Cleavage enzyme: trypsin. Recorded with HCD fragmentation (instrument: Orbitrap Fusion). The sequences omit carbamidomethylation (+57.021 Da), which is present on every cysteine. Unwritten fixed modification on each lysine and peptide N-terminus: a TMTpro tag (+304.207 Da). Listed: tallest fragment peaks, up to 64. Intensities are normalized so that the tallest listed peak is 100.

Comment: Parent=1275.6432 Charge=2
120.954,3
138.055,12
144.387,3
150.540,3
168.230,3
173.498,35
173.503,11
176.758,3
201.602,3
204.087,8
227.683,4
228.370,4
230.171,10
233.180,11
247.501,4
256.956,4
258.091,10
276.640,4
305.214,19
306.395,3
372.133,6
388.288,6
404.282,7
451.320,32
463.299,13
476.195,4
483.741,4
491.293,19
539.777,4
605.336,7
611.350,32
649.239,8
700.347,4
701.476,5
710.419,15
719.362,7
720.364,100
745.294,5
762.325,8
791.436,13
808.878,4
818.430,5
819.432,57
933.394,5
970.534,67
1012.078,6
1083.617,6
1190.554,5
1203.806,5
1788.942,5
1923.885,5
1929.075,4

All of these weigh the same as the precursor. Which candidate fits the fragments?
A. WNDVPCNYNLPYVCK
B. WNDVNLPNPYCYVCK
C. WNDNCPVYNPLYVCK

Answer: A

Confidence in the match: 0.99
Marked peaks: 451.32 is y1 +K | 611.35 is y2 +C | 710.42 is y3 +V | 970.53 is y5 +PY | 1083.62 is y6 +L | 491.29 is b1 +W | 605.34 is b2 +N | 720.36 is b3 +D | 819.43 is b4 +V | 1190.55 is b7 +PCN | 463.30 is a1 | 791.44 is a4 | 258.09 is int. PC | 372.13 is int. PCN | 649.24 is int. PCNYN | 762.33 is int. PCNYNL | 305.21 is cleaved tag